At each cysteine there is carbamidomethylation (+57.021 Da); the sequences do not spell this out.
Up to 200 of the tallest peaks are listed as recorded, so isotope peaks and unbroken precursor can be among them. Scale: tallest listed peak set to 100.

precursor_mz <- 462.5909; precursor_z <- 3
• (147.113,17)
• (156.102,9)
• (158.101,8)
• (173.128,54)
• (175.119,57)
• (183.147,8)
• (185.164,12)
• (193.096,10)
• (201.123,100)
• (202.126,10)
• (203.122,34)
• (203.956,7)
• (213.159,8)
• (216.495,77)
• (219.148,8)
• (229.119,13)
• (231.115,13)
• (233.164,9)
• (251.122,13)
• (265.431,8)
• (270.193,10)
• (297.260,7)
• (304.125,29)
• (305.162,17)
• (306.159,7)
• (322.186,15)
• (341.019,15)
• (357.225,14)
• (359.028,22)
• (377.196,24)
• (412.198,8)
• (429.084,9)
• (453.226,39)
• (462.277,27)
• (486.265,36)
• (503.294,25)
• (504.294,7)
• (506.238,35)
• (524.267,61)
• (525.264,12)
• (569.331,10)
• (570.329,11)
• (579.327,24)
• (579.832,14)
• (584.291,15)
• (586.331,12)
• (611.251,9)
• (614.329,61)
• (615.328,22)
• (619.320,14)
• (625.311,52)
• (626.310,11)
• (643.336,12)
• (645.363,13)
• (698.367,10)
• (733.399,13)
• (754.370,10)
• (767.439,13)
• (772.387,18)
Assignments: 175.119 (y1 +R) | 306.159 (y2 +M) | 377.196 (y3 +A) | 506.238 (y4 +E) | 619.320 (y5 +L) | 579.327 (y10++) | 229.119 (b2 +DI) | 767.439 (b7) | 201.123 (a2) | 202.126 (a2 isotope) | 579.832 (y10++ isotope)
First choice: DILRAPTLEAMR 99%
Mods: none; Formula: C59H104N18O18S; Monoisotopic mass: 1384.7497 Da; Mass error: +0.9 ppm; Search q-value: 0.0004
Looks chimeric with: RISEQFTAMFR (3+), giving 270.193 (b2) | 322.186 (y2) | 357.225 (b3) | 453.226 (y3) | 486.265 (b4) | 524.267 (y4) | 614.329 (b5) | 625.311 (y5)

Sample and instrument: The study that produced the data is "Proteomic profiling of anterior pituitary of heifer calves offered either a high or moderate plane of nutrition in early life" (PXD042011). The sample originates from Bos taurus. Experimental condition: material: anterior pituitary; treatment: high plane of nutrition; time: 21 weeks of age. Proteolytic enzyme: trypsin. How were the spectra acquired? On Q Exactive HF, using HCD.